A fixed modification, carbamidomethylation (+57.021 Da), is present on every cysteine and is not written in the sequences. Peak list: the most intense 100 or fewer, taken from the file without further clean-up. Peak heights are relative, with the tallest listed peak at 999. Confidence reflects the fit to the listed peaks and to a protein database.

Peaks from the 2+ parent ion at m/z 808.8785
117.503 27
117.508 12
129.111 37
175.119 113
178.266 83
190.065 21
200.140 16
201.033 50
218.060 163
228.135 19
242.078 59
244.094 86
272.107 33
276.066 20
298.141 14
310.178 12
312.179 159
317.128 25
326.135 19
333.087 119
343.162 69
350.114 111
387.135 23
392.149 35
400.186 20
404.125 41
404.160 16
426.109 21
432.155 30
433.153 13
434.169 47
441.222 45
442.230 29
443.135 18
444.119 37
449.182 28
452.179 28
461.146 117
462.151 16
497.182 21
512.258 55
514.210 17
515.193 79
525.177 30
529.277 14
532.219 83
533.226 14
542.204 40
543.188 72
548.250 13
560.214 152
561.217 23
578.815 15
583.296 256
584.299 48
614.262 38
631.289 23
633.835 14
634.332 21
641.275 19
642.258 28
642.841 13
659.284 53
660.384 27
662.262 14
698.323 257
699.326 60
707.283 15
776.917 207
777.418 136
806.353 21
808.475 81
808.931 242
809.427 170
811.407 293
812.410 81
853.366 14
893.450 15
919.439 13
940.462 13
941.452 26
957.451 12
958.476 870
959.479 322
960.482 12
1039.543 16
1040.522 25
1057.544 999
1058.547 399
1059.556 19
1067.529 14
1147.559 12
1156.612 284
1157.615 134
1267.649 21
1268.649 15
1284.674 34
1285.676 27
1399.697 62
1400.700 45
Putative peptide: GCDQVVFLDAAEHR
Conf.: very strong
Modified residues: only the fixed ones
Molecular formula: C68H105N21O23S
Calculated mass: 1615.7413 Da
Precursor error: +0.7 ppm
Protein: Branched-chain-amino-acid aminotransferase (ilvE2, Q2K6N6)
Location: 223-236
Order not fixed by the main ion series: G1-C2
Fragment ions: 175.119 [y1+], 190.065 [a2+], 200.140 [internal QV-CO], 218.060 [b2+], 228.135 [internal QV], 244.094 [internal DQ], 276.066 [internal CD], 312.179 [y2+], 333.087 [b3+], 343.162 [internal DQV], 404.125 [internal CDQ], 433.153 [a4+], 441.222 [y3+], 442.230 [internal DQVV], 443.135 [b4-H2O+], 444.119 [b4-NH3+], 461.146 [b4+], 462.151 [b4+ M+1], 512.258 [y4+], 529.277 [y9++], 532.219 [a5+], 533.226 [a5+ M+1], 542.204 [b5-H2O+], 543.188 [b5-NH3+], 560.214 [b5+], 561.217 [b5+ M+1], 578.815 [y10++], 583.296 [y5+], 584.299 [y5+ M+1], 631.289 [a6+], 633.835 [y11-H2O++], 634.332 [y11-NH3++], 641.275 [b6-H2O+], 642.258 [b6-NH3+], 642.841 [y11++], 659.284 [b6+], 698.323 [y6+], 699.326 [y6+ M+1], 806.353 [b7+], 811.407 [y7+], 812.410 [y7+ M+1], 919.439 [b8+], 940.462 [y8-H2O+], 941.452 [y8-NH3+], 958.476 [y8+], 959.479 [y8+ M+1], 960.482 [y8+ M+2], 1039.543 [y9-H2O+], 1040.522 [y9-NH3+], 1057.544 [y9+], 1058.547 [y9+ M+1], 1059.556 [y9+ M+2], 1156.612 [y10+], 1157.615 [y10+ M+1], 1267.649 [y11-NH3+], 1268.649 [y11-NH3+ M+1], 1284.674 [y11+], 1285.676 [y11+ M+1], 1399.697 [y12+], 1400.700 [y12+ M+1]

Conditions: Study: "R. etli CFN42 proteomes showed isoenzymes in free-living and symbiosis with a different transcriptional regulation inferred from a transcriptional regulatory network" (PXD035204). The sample is from Rhizobium etli CFN 42. Sample details: strain: CFN42; material: free-living cells; setting: free-living culture; time: 6 h growth; medium: minimal medium with ammonium chloride and succinate. Digested with trypsin. Data were collected with HCD fragmentation on LTQ.